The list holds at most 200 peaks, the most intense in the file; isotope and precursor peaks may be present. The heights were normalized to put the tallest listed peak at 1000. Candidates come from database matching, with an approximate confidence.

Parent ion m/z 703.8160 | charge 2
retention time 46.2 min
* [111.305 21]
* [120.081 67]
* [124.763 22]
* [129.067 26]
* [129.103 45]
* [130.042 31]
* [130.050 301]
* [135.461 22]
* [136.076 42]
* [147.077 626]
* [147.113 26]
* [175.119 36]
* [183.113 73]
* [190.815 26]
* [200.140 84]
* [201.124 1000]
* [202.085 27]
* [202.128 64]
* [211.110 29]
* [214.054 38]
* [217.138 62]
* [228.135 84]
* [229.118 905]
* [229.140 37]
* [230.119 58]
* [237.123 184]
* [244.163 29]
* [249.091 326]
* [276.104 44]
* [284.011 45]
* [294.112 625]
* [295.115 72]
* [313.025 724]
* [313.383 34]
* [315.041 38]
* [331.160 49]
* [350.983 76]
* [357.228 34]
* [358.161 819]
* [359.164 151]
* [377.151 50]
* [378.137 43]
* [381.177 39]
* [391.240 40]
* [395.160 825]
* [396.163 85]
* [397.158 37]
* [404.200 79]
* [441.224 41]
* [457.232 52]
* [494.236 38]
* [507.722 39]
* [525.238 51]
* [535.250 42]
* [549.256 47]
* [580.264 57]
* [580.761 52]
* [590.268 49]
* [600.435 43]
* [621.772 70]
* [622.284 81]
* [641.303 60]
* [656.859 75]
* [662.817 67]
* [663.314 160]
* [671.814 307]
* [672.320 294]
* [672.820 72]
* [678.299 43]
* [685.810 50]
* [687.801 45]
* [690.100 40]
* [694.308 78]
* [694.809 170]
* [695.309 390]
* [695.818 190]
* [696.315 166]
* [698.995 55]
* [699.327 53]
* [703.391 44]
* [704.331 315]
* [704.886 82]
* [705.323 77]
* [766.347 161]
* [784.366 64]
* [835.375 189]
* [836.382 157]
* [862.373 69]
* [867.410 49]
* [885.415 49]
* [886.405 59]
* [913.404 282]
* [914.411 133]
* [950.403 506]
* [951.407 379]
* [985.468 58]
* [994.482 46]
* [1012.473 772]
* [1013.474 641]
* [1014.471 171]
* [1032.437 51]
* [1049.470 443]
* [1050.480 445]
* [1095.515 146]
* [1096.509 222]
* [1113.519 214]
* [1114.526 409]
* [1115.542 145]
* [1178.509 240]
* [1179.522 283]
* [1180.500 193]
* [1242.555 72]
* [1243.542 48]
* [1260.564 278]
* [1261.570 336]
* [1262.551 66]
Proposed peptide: DLEVDGHFVTM(+15.99)Q, high, 99%
PTMs: oxidation on M11
Elemental formula: C60H91N15O22S
Monoisotopic mass: 1405.6184 Da
Backbone bonds with an ion: 9 of 11
Source protein: Ras-related protein Rab-9A (RAB9A, P51151)
Position in protein: 48-59
Taxon: Homo sapiens
Residues the ladder does not order: D1-L2, G6-H7
Matched peaks: {"120.081": "F immonium", "129.067": "y1-H2O", "130.050": "y1-NH3", "147.077": "y1", "201.124": "a2", "202.128": "a2 M+1", "211.110": "b2-H2O", "229.118": "b2", "230.119": "b2 M+1", "249.091": "internal TM(+15.99)", "276.104": "y2-H2O", "294.112": "y2", "295.115": "y2 M+1", "331.160": "y3-CH4SO", "358.161": "b3", "359.164": "b3 M+1", "377.151": "y3-H2O", "378.137": "y3-NH3", "395.160": "y3", "396.163": "y3 M+1", "441.224": "internal GHFV", "457.232": "b4", "525.238": "y9++", "621.772": "b11-H2O++", "641.303": "y5", "671.814": "precursor-CH4SO++", "672.320": "precursor-CH4SO++ M+1", "672.820": "precursor-CH4SO++ M+2", "694.809": "precursor-H2O++", "695.309": "precursor-NH3++", "835.375": "y7", "836.382": "y7 M+1", "885.415": "a8", "886.405": "y8-CH4SO", "913.404": "b8", "914.411": "b8 M+1", "950.403": "y8", "951.407": "y8 M+1", "985.468": "y9-CH4SO", "1012.473": "b9", "1013.474": "b9 M+1", "1014.471": "b9 M+2", "1032.437": "y9-NH3", "1049.470": "y9", "1050.480": "y9 M+1", "1095.515": "b10-H2O", "1113.519": "b10", "1178.509": "y10", "1179.522": "y10 M+1", "1242.555": "b11-H2O", "1260.564": "b11", "1261.570": "b11 M+1"}

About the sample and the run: Organism of origin: Homo sapiens. Fragmentation type: HCD.